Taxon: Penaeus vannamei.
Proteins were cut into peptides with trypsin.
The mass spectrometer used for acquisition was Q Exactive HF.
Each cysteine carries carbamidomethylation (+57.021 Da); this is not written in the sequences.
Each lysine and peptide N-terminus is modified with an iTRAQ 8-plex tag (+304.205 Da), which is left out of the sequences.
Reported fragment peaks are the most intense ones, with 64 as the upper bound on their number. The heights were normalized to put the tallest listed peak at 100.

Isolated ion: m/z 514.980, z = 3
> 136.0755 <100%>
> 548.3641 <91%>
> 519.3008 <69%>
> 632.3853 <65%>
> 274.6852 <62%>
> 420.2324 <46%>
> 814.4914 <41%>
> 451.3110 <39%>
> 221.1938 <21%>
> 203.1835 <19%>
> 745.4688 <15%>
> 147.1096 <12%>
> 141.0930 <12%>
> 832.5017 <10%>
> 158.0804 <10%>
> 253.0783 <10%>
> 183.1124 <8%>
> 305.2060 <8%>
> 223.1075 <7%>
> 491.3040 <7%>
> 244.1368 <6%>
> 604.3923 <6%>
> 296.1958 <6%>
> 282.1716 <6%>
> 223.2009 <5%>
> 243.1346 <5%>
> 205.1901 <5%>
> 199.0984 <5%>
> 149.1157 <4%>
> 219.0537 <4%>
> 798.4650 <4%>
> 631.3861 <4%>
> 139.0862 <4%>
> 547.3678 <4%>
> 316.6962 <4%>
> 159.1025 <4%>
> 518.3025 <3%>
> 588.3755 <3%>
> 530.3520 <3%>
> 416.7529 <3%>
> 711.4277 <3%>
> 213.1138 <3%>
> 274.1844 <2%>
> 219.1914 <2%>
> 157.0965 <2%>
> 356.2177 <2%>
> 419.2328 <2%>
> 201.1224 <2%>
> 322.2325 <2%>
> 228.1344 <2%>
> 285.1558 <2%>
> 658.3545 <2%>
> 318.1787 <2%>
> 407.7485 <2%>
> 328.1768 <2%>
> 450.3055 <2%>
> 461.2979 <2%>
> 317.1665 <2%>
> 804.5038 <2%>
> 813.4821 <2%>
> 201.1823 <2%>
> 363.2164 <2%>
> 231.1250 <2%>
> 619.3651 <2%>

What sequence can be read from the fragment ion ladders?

Precursor: m/z 514.980; charge: 3+; neutral mass: 1541.918 Da.

With water plus a proton (19.018) as the starting point, the y ladder from the C-terminus reads:
y1 451.3110: +432.2932 = K(+304.21)
y2 548.3641: +97.0531 = P
y3 711.4277: +163.0636 = Y
y4 798.4650: +87.0373 = S
From the final y ion to the full peptide (MH+): 744.46 = a gap, not read here

b-ion ladder, read starting at the N-terminus, from a single proton (1.007):
b1 420.2324: +419.2251 = D with the terminal +304.21
b2 519.3008: +99.0684 = V
b3 632.3853: +113.0845 = L/I
b4 745.4688: +113.0835 = L/I
b5 832.5017: +87.0329 = S
Delta (MH+ - H2O - last b): 692.41 = a gap, not read here

Calculated mass 1541.928 Da; matched peptide DVLLSYPK. The mass differences alone cannot distinguish L from I.

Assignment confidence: very strong
Assigned peaks:
451.31: y1
548.36: y2
274.69: y2(2+)
711.43: y3
356.22: y3(2+)
798.47: y4
420.23: b1
519.30: b2
632.39: b3
745.47: b4
832.50: b5
530.35: y2-H2O
814.49: b5-H2O
491.30: a2
604.39: a3
804.50: a5
183.11: LS-H2O internal
201.12: LS internal
136.08: imm(Y)